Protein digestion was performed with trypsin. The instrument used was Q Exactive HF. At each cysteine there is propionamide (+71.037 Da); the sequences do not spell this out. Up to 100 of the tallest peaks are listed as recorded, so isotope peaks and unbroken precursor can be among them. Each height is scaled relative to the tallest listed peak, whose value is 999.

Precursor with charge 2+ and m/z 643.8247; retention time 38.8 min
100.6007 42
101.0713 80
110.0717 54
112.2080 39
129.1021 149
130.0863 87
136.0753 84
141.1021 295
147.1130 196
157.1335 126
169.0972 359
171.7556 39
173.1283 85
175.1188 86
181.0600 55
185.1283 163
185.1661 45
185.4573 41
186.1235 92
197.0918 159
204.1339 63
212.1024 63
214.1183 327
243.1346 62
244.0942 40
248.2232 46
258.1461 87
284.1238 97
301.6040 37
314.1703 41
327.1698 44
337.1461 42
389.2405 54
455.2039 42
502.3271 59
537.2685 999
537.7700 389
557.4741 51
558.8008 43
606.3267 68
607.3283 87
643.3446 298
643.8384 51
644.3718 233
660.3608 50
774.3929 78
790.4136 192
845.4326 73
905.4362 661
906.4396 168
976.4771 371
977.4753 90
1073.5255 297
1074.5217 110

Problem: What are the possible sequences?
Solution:
1. VNPADGGCLLEK | 99%

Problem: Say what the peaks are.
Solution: y1-H2O (129.1021) | y1-NH3 (130.0863) | PA-CO internal (141.1021) | y1 (147.1130) | PA internal (169.0972) | a2 (186.1235) | b2-NH3 (197.0918) | NP internal (212.1024) | b2 (214.1183) | LE internal (243.1346) | ADG internal (244.0942) | y2-H2O (258.1461) | PAD internal (284.1238) | y3 (389.2405) | y4 (502.3271) | y10++ (537.2685) | y10++ isotope (537.7700) | y7 (790.4136) | y8 (905.4362) | y8 isotope (906.4396) | y9 (976.4771) | y9 isotope (977.4753) | y10 (1073.5255) | y10 isotope (1074.5217)